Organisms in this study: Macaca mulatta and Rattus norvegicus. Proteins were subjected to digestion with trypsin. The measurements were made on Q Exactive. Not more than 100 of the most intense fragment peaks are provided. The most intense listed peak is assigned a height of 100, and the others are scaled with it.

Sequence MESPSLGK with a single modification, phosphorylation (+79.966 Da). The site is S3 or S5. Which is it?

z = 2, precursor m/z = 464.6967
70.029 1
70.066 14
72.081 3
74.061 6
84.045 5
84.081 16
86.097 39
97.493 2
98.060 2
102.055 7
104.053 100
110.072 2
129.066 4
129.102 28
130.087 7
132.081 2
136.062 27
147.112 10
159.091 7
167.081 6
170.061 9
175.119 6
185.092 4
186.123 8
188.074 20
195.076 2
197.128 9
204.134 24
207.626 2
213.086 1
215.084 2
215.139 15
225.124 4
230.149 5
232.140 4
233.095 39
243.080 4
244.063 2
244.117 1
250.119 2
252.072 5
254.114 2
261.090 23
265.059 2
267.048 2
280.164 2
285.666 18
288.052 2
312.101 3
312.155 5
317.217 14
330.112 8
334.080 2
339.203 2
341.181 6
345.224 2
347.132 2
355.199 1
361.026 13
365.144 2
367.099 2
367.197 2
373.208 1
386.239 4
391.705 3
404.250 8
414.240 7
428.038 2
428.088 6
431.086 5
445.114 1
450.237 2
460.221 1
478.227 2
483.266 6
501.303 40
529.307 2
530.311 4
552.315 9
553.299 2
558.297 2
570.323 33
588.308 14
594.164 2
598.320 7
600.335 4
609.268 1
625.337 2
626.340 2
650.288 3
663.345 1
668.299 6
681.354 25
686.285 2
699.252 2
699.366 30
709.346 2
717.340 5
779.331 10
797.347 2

The site is S3, and the peptide is written MES(ph)PSLGK. Modification at S3 explains y4 at 404.250, b3 at 428.088 and y5 at 501.303; modification at S5 does not.

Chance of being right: 0.99
Identified fragments: y1 = 147.112 | y2 = 204.134 | y3 = 317.217 | y4 = 404.250 | y5 = 501.303 | y6 = 668.299 | y7 = 797.347 | b2 = 261.090 | b3 = 428.088 | y1-H2O = 129.102 | y1-NH3 = 130.087 | y2-H2O = 186.123 | y4-H2O = 386.239 | y6-H3PO4 = 570.323 | y6-H2O = 650.288 | y6-H3PO4^2 = 285.666 | y7-H3PO4 = 699.366 | y7-H2O = 779.331 | b2-H2O = 243.080 | b3-H3PO4 = 330.112 | b5-H2O = 594.164 | a2 = 233.095 | internal-PS-H2O = 167.081 | internal-PS = 185.092 | internal-S(ph)P = 265.059 | internal-PSLG = 355.199 | immonium P = 70.066 | immonium E-H2O = 84.045 | immonium K-NH3 = 84.081 | immonium L/I = 86.097 | immonium E = 102.055 | immonium M = 104.053